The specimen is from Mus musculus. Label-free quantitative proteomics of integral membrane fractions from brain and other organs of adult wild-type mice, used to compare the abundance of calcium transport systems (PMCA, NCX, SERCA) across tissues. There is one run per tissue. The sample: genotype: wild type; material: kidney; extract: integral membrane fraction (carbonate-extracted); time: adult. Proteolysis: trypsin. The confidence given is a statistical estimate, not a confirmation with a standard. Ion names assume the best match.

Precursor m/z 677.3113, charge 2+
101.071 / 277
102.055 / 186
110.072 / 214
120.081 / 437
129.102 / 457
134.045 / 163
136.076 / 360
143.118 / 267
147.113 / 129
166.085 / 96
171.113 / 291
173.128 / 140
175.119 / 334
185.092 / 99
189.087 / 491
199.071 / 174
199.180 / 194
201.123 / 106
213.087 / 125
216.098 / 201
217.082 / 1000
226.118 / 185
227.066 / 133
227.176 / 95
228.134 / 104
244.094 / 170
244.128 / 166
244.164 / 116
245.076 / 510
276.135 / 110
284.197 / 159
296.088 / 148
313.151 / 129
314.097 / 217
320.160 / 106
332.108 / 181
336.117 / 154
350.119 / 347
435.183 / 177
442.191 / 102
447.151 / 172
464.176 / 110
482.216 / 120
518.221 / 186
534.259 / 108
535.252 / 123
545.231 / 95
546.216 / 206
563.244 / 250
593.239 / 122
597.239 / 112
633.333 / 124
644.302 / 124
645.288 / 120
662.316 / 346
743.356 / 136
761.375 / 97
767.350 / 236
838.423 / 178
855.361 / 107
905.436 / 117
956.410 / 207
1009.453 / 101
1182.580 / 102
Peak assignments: 101.071: a1; 102.055: immonium E; 134.045: y1; 136.076: immonium Y; 216.098: a2; 226.118: internal VSG-H2O; 227.066: b2-NH3; 244.094: b2; 244.128: internal VSG; 245.076: y2-H2O; 320.160: internal YGV; 332.108: y3-H2O; 336.117: internal DYG; 350.119: y3; 447.151: b4-NH3; 464.176: b4; 535.252: a5; 545.231: b5-H2O; 546.216: b5-NH3; 563.244: b5; 593.239: y6; 644.302: b6-H2O; 645.288: b6-NH3; 662.316: b6; 761.375: b7; 905.436: b9
Potential peptides:
* QDYGVVVSGVSED 99%
Modified residues: none
Explained intensity: 40%
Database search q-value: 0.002
Species: Mus musculus
Cleavage: one end was not made by the enzyme
Residues the ladder does not order: Q1-D2, Y3-G4, S8-G9, S11-E12